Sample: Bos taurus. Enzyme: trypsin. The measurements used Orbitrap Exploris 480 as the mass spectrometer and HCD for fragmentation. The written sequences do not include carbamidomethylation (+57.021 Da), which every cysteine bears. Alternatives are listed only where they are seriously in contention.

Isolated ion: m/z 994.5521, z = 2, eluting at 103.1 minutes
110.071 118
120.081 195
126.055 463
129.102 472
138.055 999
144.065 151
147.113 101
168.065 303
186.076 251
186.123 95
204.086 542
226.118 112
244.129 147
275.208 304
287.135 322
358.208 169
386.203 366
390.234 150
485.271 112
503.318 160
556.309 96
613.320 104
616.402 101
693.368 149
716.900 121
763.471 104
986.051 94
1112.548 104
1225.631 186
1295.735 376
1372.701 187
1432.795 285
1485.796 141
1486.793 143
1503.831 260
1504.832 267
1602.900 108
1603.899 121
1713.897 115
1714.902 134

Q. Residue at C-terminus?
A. Lysine, written K.

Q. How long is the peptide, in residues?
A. Residues: 18.

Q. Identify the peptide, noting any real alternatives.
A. TANVVAHGFTNLFILDKK
Confidence in the match: very high

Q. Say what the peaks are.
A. 129.10 is y1-H2O; 1295.74 is y11; 386.20 is b4; 287.14 is b3; 275.21 is y2; 1432.80 is y12; 1504.83 is y13 M+1; 1503.83 is y13; 120.08 is F immonium; 1372.70 is b13; 1225.63 is b12; 358.21 is a4; 503.32 is y4; 390.23 is y3; 693.37 is b7; 244.13 is DK internal; 1486.79 is y13-NH3; 1485.80 is b14; 1714.90 is b16 M+1; 716.90 is y12++; 1603.90 is y14 M+1; 110.07 is H immonium; 1713.90 is b16; 485.27 is b5; 1602.90 is y14; 613.32 is b12++; 1112.55 is b11; 763.47 is y6; 616.40 is y5; 147.11 is y1; 556.31 is b6

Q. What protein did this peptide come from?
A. Cyclic nucleotide-gated channel beta-1 (CNGB1, Q28181), residues 1157 to 1174 (other genes whose proteins hold it: 1).